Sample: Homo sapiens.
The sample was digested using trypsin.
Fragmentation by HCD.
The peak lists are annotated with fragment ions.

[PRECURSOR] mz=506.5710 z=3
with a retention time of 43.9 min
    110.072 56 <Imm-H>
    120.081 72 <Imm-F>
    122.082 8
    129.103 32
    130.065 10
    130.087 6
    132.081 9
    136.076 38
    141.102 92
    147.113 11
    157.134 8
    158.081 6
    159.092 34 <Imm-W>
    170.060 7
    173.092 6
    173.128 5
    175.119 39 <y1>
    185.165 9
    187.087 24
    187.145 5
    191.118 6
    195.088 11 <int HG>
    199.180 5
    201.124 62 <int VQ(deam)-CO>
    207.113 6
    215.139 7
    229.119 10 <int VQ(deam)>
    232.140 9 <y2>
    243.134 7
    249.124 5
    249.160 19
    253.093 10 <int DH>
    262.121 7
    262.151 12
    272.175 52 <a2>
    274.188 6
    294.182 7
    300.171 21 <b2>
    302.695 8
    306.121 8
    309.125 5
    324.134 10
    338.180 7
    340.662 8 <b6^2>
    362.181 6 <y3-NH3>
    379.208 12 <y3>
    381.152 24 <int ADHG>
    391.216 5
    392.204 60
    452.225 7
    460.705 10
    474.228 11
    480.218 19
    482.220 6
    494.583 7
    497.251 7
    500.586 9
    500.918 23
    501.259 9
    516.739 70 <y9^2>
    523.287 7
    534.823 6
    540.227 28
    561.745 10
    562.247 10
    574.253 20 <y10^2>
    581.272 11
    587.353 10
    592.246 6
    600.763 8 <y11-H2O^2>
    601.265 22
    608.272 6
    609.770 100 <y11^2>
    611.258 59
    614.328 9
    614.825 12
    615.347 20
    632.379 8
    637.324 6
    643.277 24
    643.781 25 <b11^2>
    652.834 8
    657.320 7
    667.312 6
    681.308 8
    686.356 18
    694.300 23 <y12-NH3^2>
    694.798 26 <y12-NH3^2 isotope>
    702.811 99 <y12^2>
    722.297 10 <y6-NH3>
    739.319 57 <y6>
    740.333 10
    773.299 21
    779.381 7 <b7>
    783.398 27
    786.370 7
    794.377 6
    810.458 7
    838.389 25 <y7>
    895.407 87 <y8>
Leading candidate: LWADHGVQ(deam)AC(cam)FGR - 0.99
PTMs: deamidation on Q8 and carbamidomethylation on C10 | Elemental formula: C67H96N20O19S | Calculated mass: 1516.6881 Da | Precursor mass error: +2.0 ppm | Matched intensity: 51% | Bond coverage: 10 of 12 | Protein match: Guanine nucleotide-binding protein G(i) subunit alpha-2 (GNAI2, P04899) | Protein positions: 131-143 | Protein's organism: Homo sapiens | Residues whose order the peaks leave open: Q8-C10